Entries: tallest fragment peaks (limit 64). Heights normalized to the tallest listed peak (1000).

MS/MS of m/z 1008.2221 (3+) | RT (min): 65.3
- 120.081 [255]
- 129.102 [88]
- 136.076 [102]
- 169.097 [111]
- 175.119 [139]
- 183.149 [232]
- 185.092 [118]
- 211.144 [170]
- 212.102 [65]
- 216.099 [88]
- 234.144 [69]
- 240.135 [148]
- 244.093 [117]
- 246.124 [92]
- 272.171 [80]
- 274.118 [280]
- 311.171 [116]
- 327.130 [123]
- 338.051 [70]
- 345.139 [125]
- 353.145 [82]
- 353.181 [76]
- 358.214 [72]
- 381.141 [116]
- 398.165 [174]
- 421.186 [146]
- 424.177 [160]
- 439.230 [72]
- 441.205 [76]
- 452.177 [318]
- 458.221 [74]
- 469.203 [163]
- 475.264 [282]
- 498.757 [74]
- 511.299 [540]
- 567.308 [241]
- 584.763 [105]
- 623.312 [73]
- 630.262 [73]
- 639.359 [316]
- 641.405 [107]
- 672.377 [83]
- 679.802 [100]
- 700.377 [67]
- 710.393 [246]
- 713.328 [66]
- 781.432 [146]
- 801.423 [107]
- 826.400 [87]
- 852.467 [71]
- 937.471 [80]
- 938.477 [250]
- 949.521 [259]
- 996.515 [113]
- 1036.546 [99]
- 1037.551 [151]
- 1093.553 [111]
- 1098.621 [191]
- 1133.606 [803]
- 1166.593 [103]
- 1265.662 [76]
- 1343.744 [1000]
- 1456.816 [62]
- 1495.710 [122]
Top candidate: (cam)-GPDAAPFLLGLLTNELPLPSPAAAGAPPAAR
Probability correct: 0.65
Lower-ranked matches: GPD(cam)AAPFLLGLLTNELPLPSPAAAGAPPAAR, probability 0.05
The peaks do not settle the modification site.
Measured neutral mass: 3021.644 Da
Fragment annotation (top candidate):
- 120.081 [255] immonium F
- 129.102 [88] unknown
- 136.076 [102] unknown
- 169.097 [111] internal AP
- 175.119 [139] y1
- 183.149 [232] internal LP-CO
- 185.092 [118] internal PS
- 211.144 [170] internal LP
- 212.102 [65] b2
- 216.099 [88] internal TN
- 234.144 [69] unknown
- 240.135 [148] internal AAP
- 244.093 [117] internal NE
- 246.124 [92] unknown
- 272.171 [80] unknown
- 274.118 [280] unknown
- 311.171 [116] internal PAAA
- 327.130 [123] b3
- 338.051 [70] unknown
- 345.139 [125] internal TNE
- 353.145 [82] unknown
- 353.181 [76] internal PSPA
- 358.214 [72] internal PFL
- 381.141 [116] unknown
- 398.165 [174] b4
- 421.186 [146] unknown
- 424.177 [160] unknown
- 439.230 [72] internal PAAAGA
- 441.205 [76] unknown
- 452.177 [318] unknown
- 458.221 [74] internal LTNE
- 469.203 [163] b5
- 475.264 [282] y11++
- 498.757 [74] unknown
- 511.299 [540] y5
- 567.308 [241] y13++
- 584.763 [105] unknown
- 623.312 [73] unknown
- 630.262 [73] unknown
- 639.359 [316] y7
- 641.405 [107] internal PFLLGL
- 672.377 [83] y15++
- 679.802 [100] unknown
- 700.377 [67] unknown
- 710.393 [246] y8
- 713.328 [66] b7
- 781.432 [146] y9
- 801.423 [107] unknown
- 826.400 [87] b8
- 852.467 [71] y10
- 937.471 [80] unknown
- 938.477 [250] unknown
- 949.521 [259] y11
- 996.515 [113] b10
- 1036.546 [99] y12
- 1037.551 [151] unknown
- 1093.553 [111] unknown
- 1098.621 [191] unknown
- 1133.606 [803] y13
- 1166.593 [103] unknown
- 1265.662 [76] unknown
- 1343.744 [1000] y15
- 1456.816 [62] y16
- 1495.710 [122] unknown

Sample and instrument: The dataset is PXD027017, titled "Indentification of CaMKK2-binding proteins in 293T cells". Source species: Homo sapiens. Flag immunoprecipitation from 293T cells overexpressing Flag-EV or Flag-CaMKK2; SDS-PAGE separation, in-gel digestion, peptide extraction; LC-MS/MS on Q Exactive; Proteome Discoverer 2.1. The sample: strain: HEK293T; material: cells; genotype: overexpression of Flag-CaMKK2; treatment: pull-down with bait Flag-CaMKK2; extract: anti-Flag immunoprecipitate. Proteins were digested with trypsin. Acquisition: HCD on Q Exactive.